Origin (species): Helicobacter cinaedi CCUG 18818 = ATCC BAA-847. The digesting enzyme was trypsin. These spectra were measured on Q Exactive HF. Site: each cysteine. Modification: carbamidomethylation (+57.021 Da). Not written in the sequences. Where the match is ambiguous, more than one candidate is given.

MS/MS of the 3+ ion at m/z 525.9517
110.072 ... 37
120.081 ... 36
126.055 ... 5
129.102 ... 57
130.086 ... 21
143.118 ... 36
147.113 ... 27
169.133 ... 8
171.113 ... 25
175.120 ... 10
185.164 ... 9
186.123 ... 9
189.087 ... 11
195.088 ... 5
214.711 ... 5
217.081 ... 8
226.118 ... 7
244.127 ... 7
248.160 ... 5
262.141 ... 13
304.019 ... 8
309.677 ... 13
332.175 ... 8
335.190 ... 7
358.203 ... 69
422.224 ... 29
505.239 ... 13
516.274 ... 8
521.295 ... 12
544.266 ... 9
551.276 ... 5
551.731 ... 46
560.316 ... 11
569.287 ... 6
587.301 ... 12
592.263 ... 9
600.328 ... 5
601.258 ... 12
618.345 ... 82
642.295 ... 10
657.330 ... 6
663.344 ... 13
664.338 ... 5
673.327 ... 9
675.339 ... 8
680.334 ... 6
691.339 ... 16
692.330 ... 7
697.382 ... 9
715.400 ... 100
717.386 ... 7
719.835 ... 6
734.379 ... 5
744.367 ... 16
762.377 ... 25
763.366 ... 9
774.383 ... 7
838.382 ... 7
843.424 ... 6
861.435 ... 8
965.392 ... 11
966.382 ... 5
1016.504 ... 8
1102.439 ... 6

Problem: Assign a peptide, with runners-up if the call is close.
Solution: VAFGGKDSVPPVSSTK (0.99)

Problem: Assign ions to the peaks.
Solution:
- y1, 147.11
- y2, 248.16
- y3, 335.19
- y4, 422.22
- y5, 521.30
- y6, 618.35
- y6(2+), 309.68
- y7, 715.40
- y7(2+), 358.20
- b2, 171.11
- b6, 560.32
- b7, 675.34
- b8, 762.38
- b9, 861.44
- y1-H2O, 129.10
- y1-NH3, 130.09
- y6-H2O, 600.33
- y7-H2O, 697.38
- b7-H2O, 657.33
- b8-H2O, 744.37
- b9-H2O, 843.42
- a2, 143.12
- a8, 734.38
- internal GK, 186.12
- internal ST, 189.09
- internal KD, 244.13
- immonium F, 120.08

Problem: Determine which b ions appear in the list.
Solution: b2, b6, b7, b8 and b9.

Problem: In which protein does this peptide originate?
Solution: 3-oxoacyl-[acyl-carrier-protein] synthase 2 (fabF, A0AAI8MLC1), residues 320 to 335.

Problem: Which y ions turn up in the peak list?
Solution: y1, y2, y3, y4, y5, y6 and y7.

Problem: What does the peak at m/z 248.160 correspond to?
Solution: The ion y2 accounts for m/z 248.160: the last 2 residues (TK), charge 1+.